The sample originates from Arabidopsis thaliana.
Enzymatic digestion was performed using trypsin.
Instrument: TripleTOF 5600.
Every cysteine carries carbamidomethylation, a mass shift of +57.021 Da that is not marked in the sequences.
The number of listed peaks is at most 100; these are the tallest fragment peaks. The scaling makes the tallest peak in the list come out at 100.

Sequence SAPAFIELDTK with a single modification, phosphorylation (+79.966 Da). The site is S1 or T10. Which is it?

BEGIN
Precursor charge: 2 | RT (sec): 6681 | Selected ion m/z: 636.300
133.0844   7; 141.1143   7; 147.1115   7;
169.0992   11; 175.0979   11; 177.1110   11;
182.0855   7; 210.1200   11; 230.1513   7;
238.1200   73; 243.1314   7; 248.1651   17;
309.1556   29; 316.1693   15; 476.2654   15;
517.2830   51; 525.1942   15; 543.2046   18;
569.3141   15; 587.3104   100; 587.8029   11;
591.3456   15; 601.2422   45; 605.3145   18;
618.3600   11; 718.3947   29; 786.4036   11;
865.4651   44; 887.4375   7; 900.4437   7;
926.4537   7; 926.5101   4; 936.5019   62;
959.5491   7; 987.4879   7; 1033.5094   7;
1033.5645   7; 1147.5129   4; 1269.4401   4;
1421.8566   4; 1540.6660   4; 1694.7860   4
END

The site is S1, that is, S[Phospho]APAFIELDTK. y9 2+ at 517.2830, y7 at 865.4651 and y8 at 936.5019 can be matched with the modification on S1, but not with it on T10.

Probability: 99%
Marked peaks: y1 = 147.1115; y2-H2O = 230.1513; b3-H3PO4 = 238.1200; internal IE = 243.1314; y2 = 248.1651; b4-H3PO4 = 309.1556; y4 = 476.2654; y9 2+ = 517.2830; b6-H3PO4 = 569.3141; p-H3PO4 2+ = 587.3104; y5 = 605.3145; y6 = 718.3947; y7 = 865.4651; b9-H3PO4 = 926.4537; y8 = 936.5019; y9 = 1033.5645